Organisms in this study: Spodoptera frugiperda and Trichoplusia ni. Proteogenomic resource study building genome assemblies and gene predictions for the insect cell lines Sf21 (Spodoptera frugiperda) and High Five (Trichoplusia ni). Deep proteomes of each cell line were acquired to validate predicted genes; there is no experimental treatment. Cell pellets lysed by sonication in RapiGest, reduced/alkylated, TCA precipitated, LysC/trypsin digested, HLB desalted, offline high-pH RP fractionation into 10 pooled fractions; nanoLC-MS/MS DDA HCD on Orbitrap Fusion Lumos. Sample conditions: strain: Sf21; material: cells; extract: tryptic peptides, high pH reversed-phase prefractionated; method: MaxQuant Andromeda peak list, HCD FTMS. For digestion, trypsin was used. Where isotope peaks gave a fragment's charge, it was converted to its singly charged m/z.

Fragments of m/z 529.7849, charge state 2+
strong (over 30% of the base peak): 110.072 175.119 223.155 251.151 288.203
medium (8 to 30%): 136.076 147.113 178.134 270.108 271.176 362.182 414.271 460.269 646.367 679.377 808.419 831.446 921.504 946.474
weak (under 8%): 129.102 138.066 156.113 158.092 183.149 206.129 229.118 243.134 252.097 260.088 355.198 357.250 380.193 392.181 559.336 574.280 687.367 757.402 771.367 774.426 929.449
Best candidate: HLEYLDLR - 0.99
Modified residues: none | Theoretical neutral mass: 1057.5556 Da | Precursor mass error: -0.4 ppm | Intensity explained: 68% | Cleavages seen: 5 of 7 | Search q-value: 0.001 | Precursor neutral mass: 1057.555 Da | Residues whose order the peaks leave open: Y4-D6
Peak labels: 110.072 [Imm-H], 136.076 [Imm-Y], 158.092 [y1-NH3+], 175.119 [y1+], 223.155 [a2+], 229.118 [LD internal], 243.134 [LE internal], 251.151 [b2+], 271.176 [y2-NH3+], 288.203 [y2+], 362.182 [b3-H2O+], 380.193 [b3+], 392.181 [YLD internal], 679.377 [y5+], 771.367 [b6+], 808.419 [y6+], 921.504 [y7+]